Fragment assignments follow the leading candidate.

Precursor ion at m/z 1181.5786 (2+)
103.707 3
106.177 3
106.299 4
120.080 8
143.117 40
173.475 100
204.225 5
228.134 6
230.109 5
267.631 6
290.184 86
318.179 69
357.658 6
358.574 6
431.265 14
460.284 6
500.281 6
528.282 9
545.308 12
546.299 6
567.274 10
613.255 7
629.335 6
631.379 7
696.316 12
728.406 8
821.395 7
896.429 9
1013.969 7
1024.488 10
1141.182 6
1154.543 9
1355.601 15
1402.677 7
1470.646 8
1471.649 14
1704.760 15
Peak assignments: 290.184 a(2), 318.179 b(2), 143.117 a(1), 1704.760 y(15), 1471.649 y(13)+i, 431.265 b(3), 696.316 y(6), 545.308 b(5), 1024.488 y(9), 567.274 y(5), 896.429 y(8), 1470.646 y(13), 120.080 imm. F, 1013.969 y(19)-H2O(2+), 228.134 int(IGG)
Likeliest peptide: (cam)-LFIGGLSFDTTEQSLEDAFSK
ID confidence: outside chance
Next best: none

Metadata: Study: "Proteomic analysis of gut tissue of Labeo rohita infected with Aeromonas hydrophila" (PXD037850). Sample species: Labeo rohita. SDS lysis, FASP trypsin digestion, C18 tip cleanup; 1 ug peptides on Easy-nLC 1200 with Orbitrap Fusion, 120 min gradient, DDA, label-free quantification. The digesting enzyme was trypsin. Data were collected with HCD fragmentation on Orbitrap Fusion.